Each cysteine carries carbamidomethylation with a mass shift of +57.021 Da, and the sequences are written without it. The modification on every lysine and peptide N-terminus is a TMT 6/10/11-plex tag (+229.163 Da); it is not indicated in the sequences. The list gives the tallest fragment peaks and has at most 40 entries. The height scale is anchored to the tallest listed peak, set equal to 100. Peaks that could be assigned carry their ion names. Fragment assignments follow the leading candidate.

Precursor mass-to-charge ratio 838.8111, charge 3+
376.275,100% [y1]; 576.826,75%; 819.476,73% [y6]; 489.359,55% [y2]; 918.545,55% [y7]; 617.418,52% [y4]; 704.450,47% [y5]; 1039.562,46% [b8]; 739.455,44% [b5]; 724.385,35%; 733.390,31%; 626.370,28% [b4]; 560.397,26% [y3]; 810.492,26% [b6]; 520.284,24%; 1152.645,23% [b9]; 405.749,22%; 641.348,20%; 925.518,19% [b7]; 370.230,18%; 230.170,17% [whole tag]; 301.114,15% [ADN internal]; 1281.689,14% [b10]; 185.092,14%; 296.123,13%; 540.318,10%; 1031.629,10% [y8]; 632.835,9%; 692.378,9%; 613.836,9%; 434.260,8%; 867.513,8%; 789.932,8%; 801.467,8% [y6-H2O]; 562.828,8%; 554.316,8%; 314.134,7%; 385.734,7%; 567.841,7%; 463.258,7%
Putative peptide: EGPLLADNIETTLVDSGALK
Confidence: 99%
Calculated mass: 2513.3994 Da; Bond coverage: 15 of 19; Measured neutral mass: 2513.411 Da; Order taken from the database: E1-L4

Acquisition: The sample comes from Oceanidesulfovibrio marinus. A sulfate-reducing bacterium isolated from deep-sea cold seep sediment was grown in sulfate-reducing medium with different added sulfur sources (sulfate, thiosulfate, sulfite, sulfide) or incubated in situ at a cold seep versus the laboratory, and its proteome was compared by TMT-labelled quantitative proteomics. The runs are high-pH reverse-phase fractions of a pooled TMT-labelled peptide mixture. Recorded for this sample: run type: fraction series; strain: CS1; material: cells. Peptides were generated by digestion with trypsin. Fragmentation was carried out by HCD, with Q Exactive Plus as the instrument.